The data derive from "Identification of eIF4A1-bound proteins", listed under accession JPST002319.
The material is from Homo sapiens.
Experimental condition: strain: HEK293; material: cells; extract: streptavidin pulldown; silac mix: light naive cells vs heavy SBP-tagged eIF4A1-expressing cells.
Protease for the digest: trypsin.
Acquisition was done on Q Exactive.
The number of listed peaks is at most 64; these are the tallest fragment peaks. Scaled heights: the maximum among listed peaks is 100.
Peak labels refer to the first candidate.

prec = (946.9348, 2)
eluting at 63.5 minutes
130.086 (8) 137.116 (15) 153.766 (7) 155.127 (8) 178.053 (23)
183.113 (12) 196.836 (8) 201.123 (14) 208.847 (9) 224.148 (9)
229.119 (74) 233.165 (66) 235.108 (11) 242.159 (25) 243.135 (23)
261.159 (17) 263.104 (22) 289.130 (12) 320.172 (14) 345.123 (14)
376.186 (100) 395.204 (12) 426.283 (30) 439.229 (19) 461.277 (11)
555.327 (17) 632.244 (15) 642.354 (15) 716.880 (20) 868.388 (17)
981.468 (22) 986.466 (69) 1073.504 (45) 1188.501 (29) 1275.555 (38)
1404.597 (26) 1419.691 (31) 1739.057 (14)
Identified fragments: 155.13: y1, 242.16: y2, 426.28: y4, 555.33: y5, 642.35: y6, 986.47: y9, 1073.50: y10, 1275.56: y12, 1404.60: y13, 229.12: b2, 376.19: b3, 137.12: y1-H2O, 224.15: y2-H2O, 201.12: a2, 233.17: int. FI-CO, 235.11: int. DF-CO, 243.14: int. IE, 261.16: int. FI, 263.10: int. DF, 345.12: int. SPC(cam)
ID: LDFIESDSPC(cam)SSEALSK(+8)
Certainty: 0.99
Formula: C73[13C]6H125N17[15N]2O32S | Theoretical neutral mass: 1891.8601 Da | Backbone bonds with an ion: 11 of 16 | Protein: Eukaryotic translation initiation factor 4 gamma 3 (EIF4G3, O43432) | Protein positions: 1402-1418 | Measured neutral mass: 1891.855 Da | Stretches of unproven order: L1-D2, S6-D7, P9-S11, A14-L15